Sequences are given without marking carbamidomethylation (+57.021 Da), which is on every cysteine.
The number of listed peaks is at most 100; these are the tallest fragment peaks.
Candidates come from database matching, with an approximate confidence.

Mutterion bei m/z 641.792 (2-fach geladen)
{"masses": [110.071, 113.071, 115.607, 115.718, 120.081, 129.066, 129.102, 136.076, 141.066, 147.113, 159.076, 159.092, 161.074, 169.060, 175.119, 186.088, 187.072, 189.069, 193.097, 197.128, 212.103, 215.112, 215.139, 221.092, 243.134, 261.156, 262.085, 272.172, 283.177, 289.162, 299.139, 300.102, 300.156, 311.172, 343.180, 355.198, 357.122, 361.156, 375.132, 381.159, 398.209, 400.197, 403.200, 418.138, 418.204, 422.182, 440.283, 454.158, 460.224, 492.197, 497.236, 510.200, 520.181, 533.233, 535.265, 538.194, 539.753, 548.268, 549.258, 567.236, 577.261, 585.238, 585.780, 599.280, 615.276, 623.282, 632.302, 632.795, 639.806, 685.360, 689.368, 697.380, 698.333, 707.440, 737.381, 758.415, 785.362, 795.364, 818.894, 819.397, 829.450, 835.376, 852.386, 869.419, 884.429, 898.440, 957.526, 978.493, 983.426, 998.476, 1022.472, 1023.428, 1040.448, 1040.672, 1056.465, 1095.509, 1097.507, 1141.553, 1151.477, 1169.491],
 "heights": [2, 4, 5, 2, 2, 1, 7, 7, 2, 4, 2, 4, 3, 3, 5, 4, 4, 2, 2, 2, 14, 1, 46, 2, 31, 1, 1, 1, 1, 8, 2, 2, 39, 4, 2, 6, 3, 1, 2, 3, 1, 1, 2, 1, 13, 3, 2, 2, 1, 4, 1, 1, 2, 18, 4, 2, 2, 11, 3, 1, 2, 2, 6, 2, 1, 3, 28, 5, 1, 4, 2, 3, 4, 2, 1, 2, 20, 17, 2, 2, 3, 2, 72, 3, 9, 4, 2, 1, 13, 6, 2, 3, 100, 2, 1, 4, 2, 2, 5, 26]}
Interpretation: IEGMGYVDENR
Reliability: 99%
Alternatives: nothing close
Modifications: none
Chemical formula: C53H83N15O20S
Calculated monoisotopic mass: 1281.5660 Da
Explained intensity: 66%
Protein match: Microtubule-associated protein (Map4, A0A0G2JFH2)
Location: 721-731
Species: Mus musculus
Order taken from the database: none
Fragment matches:
m/z 136.076: Imm-Y
m/z 159.076: int. EG-CO
m/z 161.074: int. GM-CO
m/z 169.060: int. EG-H2O
m/z 175.119: y1
m/z 187.072: int. EG
m/z 189.069: int. GM
m/z 193.097: int. GY-CO
m/z 215.139: a2
m/z 221.092: int. GY
m/z 243.134: b2
m/z 289.162: y2
m/z 300.156: b3
m/z 375.132: int. EGMG
m/z 400.197: y3-H2O
m/z 418.204: y3
m/z 533.233: y4
m/z 615.276: y5-NH3
m/z 632.302: y5
m/z 795.364: y6
m/z 852.386: y7
m/z 983.426: y8
m/z 1023.428: y9-NH3
m/z 1040.448: y9
m/z 1151.477: y10-H2O
m/z 1169.491: y10

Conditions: Species: Mus musculus. Sample conditions: material: primary myoblasts; genotype: floxed control (Tnf flox); time: 2 days differentiation; extract: nuclear protein fraction. The enzyme used for digestion was trypsin. Tandem mass spectra were obtained on Orbitrap Exploris 480 by means of HCD fragmentation.